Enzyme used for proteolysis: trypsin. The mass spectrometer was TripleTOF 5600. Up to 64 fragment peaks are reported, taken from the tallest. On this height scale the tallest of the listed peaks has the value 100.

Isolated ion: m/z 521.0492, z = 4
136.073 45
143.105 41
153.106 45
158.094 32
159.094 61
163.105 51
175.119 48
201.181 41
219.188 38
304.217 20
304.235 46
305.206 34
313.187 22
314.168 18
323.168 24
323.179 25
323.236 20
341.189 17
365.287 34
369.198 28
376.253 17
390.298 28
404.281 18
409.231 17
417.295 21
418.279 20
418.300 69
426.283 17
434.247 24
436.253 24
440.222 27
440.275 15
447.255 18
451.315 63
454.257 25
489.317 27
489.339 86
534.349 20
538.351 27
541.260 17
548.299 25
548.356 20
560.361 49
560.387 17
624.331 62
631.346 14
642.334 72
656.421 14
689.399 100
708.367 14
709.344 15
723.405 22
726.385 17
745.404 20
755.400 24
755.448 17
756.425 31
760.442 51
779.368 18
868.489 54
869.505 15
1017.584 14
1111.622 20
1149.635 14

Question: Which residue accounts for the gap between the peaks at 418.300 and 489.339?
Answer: Taking the difference yields 71.039, in agreement with alanine (A), residue mass 71.037.

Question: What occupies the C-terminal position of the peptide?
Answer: Arginine (R).

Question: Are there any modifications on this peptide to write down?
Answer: Yes, modified as follows: an iTRAQ 8-plex tag on the N-terminus.

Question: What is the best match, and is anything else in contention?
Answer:
- (itraq8)-IAAEAIPGSVLITTAHGR: 0.99

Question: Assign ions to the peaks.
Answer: 689.40 b4; 489.34 b2; 642.33 y6; 418.30 b1; 624.33 y6-H2O; 868.49 y8; 760.44 b5; 560.36 b3; 175.12 y1; 305.21 tag ion; 158.09 y1-NH3; 390.30 a1; 369.20 y3; 440.22 y4; 454.26 internal-PGSVL; 323.18 y9+++; 755.40 y7; 1111.62 y11; 314.17 internal-EAI; 541.26 y5; 869.51 y8 isotope

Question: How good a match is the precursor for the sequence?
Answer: theoretical_mz=521.0560; error=-13.0 ppm.

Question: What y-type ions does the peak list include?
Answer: y1, y3, y4, y5, y6, y7, y8, y9 and y11.

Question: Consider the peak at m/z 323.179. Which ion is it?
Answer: m/z: 323.179 | Ion: y9+++ | Description: the last 9 residues (VLITTAHGR), charge 3+